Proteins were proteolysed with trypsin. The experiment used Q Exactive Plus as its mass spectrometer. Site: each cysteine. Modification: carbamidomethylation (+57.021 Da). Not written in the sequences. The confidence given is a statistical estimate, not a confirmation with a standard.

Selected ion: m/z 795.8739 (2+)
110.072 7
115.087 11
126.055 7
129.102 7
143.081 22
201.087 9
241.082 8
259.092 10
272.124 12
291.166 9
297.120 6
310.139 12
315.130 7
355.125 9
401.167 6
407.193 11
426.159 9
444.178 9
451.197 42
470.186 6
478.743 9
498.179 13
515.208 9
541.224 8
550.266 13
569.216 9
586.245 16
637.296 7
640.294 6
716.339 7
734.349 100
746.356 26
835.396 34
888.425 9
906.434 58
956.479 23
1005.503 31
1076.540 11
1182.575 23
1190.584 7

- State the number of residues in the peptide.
  16 residues.

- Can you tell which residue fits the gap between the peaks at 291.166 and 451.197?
  Taking the difference yields 160.031, in agreement with cysteine (C) with carbamidomethylation, residue mass 160.031.

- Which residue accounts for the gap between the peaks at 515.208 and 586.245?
  Measured gap 71.037 versus residue mass 71.037: a match to alanine (A).

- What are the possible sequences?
  AAEENAVATPSVCSGK
Certainty: very strong, 99%

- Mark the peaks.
  115.087 [a2], 129.102 [y1-H2O], 143.081 [b2], 201.087 [internal AE], 241.082 [internal EE-H2O], 259.092 [internal EE], 272.124 [b3], 291.166 [y3], 297.120 [internal ENA-H2O], 315.130 [internal ENA], 401.167 [b4], 451.197 [y4], 498.179 [b5-NH3], 515.208 [b5], 550.266 [y5], 569.216 [b6-NH3], 586.245 [b6], 637.296 [y6], 716.339 [y7-H2O], 734.349 [y7], 835.396 [y8], 888.425 [y9-H2O], 906.434 [y9], 1005.503 [y10], 1076.540 [y11], 1190.584 [y12]

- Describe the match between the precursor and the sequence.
  We calculate m/z 795.8750, so the error is -1.4 ppm.

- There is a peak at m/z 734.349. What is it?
  m/z 734.349 = y7; the last 7 residues (PSVCSGK), charge 1+.

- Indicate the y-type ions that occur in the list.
  y3, y4, y5, y6, y7, y8, y9, y10, y11 and y12.